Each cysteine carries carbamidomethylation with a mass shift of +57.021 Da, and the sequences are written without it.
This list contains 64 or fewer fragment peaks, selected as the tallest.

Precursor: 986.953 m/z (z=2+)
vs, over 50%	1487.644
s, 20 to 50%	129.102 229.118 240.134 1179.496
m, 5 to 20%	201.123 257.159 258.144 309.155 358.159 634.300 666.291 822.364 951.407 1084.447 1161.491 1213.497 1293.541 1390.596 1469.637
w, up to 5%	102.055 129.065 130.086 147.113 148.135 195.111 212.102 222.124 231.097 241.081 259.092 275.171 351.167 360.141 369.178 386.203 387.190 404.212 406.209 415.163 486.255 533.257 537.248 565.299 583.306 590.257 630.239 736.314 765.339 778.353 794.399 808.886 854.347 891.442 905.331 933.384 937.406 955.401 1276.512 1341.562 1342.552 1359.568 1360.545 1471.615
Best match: VEEKPPNPMEGMTEEQK - 99%
Share of listed intensity explained: 80%
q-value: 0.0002
Assigned peaks: 147.113: y1, 275.171: y2, 404.212: y3, 533.257: y4, 634.300: y5, 765.339: y6, 822.364: y7, 951.407: y8, 1179.496: y10, 590.257: y10 2+, 1293.541: y11, 1390.596: y12, 1487.644: y13, 937.406: y16 2+, 229.118: b2, 358.159: b3, 486.255: b4, 583.306: b5, 794.399: b7, 891.442: b8, 129.102: y1-H2O, 130.086: y1-NH3, 257.159: y2-H2O, 258.144: y2-NH3, 386.203: y3-H2O, 387.190: y3-NH3, 933.384: y8-H2O, 1161.491: y10-H2O, 1276.512: y11-NH3, 1469.637: y13-H2O, 565.299: b5-H2O, 201.123: a2, 195.111: internal PP, 212.102: internal PN, 231.097: internal TE, 241.081: internal EE-H2O, 259.092: internal EE, 309.155: internal PPN, 360.141: internal TEE, 406.209: internal PPNP, 415.163: internal PMEG, 537.248: internal PPNPM, 666.291: internal PPNPME, 102.055: imm(E)

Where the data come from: Cell line proteomes, likely fractionated for deep coverage and in part stable isotope labelled; LC-MS/MS on Orbitrap Fusion Lumos; reprocessed with MaxQuant. Enzyme: trypsin. Instrument for these spectra: Orbitrap Fusion Lumos.